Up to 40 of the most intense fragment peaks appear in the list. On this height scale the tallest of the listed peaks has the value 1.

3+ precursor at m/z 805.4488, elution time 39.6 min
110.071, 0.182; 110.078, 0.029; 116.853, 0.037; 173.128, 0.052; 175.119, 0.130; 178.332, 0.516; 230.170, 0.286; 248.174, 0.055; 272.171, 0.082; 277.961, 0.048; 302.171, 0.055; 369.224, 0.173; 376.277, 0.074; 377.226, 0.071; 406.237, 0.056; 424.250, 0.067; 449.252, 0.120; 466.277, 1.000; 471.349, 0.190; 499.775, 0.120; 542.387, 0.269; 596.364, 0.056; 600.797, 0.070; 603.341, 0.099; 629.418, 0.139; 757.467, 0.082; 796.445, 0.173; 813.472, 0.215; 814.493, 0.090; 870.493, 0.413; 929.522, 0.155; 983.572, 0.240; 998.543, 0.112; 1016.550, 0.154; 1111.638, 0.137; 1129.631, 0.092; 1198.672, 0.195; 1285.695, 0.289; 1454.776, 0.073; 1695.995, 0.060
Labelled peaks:
* 175.119 = y1
* 272.171 = y2
* 369.224 = y3
* 466.277 = y4
* 603.341 = y5
* 302.171 = y5(2+)
* 813.472 = y7
* 870.493 = y8
* 983.572 = y9
* 1111.638 = y10
* 1198.672 = y11
* 1285.695 = y12
* 471.349 = b2
* 542.387 = b3
* 629.418 = b4
* 757.467 = b5
* 814.493 = b6
* 929.522 = b7
* 1016.550 = b8
* 1129.631 = b9
* 449.252 = y4-NH3
* 796.445 = y7-NH3
* 998.543 = b8-H2O
* 499.775 = b8-H2O(2+)
* 110.071 = H immonium
* 230.170 = intact tag
Peptide candidates:
- K(tmt)LASQGDSISSQLGPIHPPPR: 0.95
PTMs: a TMT 6/10/11-plex tag on K1; Precursor mass error: -1.4 ppm; Bonds covered: 18 of 20; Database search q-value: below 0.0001; Residues the ladder does not order: K1-L2, P15-I16

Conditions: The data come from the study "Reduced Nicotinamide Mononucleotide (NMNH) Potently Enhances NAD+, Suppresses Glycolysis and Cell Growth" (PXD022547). Organism of origin: Homo sapiens. The sample: material: cultured cells. Enzyme: trypsin. Instrument: Orbitrap Fusion Lumos, HCD.